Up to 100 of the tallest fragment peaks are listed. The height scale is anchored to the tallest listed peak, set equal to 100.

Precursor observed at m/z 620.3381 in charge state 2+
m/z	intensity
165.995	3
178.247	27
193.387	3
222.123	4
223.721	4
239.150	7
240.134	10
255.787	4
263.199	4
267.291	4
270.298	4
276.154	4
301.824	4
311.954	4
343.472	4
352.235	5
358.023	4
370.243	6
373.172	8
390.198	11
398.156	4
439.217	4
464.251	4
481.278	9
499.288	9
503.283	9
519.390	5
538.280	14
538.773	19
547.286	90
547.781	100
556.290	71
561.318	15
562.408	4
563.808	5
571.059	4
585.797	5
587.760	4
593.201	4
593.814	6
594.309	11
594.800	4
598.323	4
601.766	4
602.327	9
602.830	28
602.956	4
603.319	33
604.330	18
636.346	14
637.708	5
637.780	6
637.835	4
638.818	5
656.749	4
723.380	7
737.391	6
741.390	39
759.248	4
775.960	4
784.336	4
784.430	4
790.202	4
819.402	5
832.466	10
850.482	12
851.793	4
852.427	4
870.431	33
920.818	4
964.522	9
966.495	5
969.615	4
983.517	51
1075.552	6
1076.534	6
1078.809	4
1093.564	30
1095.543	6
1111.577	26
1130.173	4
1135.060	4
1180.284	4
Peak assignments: 276.154: y2 +EK, 390.198: y3 +N, 503.283: y4 +L, 604.330: y5 +T, 741.390: y6 +H, 870.431: y7 +E, 983.517: y8 +I, 1111.577: y9 +Q, 556.290: y9++, 370.243: b3 +KQI, 499.288: b4 +E, 636.346: b5 +H, 737.391: b6 +T, 850.482: b7 +L, 964.522: b8 +N, 1093.564: b9 +E, 547.286: b9++, 373.172: y3-NH3, 723.380: y6-H2O, 852.427: y7-H2O, 966.495: y8-NH3, 547.781: y9-NH3++, 239.150: b2-H2O, 240.134: b2-NH3, 352.235: b3-H2O, 481.278: b4-H2O, 832.466: b7-H2O, 1075.552: b9-H2O, 1076.534: b9-NH3, 538.280: b9-H2O++, 538.773: b9-NH3++
Candidates:
1. KQIEHTLNEK | very strong
PTMs: none
Share of listed intensity explained: 67%
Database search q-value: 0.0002
Residues the ladder does not order: none

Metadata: The biological source of the sample is Homo sapiens. The sample: material: CD34-enriched hematopoietic progenitor cells from mobilized blood; clinical group: benign (no hematological malignancy); extract: HLA class I peptides (W6/32 immunoaffinity); method: nano-LC-MS/MS, Orbitrap Fusion Lumos, CID, positive. No protease digestion was performed before the peptides were measured. Note that fragmentation was by CID.